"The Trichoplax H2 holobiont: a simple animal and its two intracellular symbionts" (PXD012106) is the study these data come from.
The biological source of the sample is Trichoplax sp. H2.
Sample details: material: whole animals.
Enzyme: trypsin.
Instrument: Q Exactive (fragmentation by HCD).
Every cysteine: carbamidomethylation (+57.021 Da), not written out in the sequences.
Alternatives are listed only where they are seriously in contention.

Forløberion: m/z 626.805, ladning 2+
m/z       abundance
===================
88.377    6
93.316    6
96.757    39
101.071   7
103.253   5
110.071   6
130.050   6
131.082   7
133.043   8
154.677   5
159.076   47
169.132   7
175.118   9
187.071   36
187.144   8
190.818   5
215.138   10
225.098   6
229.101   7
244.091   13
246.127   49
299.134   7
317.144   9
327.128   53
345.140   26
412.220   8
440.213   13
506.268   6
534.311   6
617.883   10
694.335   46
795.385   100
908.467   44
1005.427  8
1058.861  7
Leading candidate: DAGTITGMTVMR (very high, 99%)
Modifications: none
Chemical formula: C50H89N15O18S2
Matched intensity: 66%
Bonds covered: 7 of 11
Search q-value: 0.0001
Protein match: Endoplasmic reticulum chaperone BIP (TRIADDRAFT_63625, B3RNC0)
Observed mass: 1251.595 Da
Stretches of unproven order: D1-A2, G7-M8, T9-M11
Labelled peaks: 795.385 y(7), 327.128 b(4)-H2O, 159.076 a(2), 694.335 y(6), 908.467 y(8), 187.071 b(2), 345.140 b(4), 440.213 b(5)-H2O, 244.091 b(3), 215.138 internal TI, 175.118 y(1), 317.144 a(4), 187.144 internal TI-CO, 506.268 y(4)